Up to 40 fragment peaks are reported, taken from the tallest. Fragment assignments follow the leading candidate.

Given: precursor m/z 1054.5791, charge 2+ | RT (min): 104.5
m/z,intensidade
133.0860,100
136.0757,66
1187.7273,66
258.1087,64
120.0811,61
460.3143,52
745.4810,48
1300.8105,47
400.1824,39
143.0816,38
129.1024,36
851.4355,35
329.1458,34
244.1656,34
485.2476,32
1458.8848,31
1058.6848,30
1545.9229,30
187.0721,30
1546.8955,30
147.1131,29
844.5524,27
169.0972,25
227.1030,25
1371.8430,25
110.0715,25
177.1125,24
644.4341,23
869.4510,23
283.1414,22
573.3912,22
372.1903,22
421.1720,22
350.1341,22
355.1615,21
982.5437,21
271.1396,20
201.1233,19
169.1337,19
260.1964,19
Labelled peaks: y1 (147.1131) | y2 (260.1964) | y4 (460.3143) | y5 (573.3912) | y6 (644.4341) | y7 (745.4810) | y8 (844.5524) | y10 (1058.6848) | y11 (1187.7273) | y12 (1300.8105) | y13 (1371.8430) | y14 (1458.8848) | y15 (1545.9229) | b2 (143.0816) | b4 (271.1396) | b5 (400.1824) | y1-H2O (129.1024) | a5 (372.1903) | GE internal (187.0721) | VT internal (201.1233) | AGE internal (258.1087) | AAGE internal (329.1458) | GEY internal (350.1341) | AGEY internal (421.1720) | immonium Y (136.0757)
Candidate: AAAGEYSSAIETLVTAISLIK
Posterior probability: 0.99
Modifications: none | Theoretical neutral mass: 2107.1413 Da | Matched intensity: 63% | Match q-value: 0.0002 | Taxon: Drosophila melanogaster | Specificity: one end was not made by the enzyme | Order not shown by the fragments: A3-G4, T12-L13, S18-L19

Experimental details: organism=Drosophila melanogaster. The proteins were cleaved with trypsin. How were the spectra acquired? On Q Exactive, using HCD.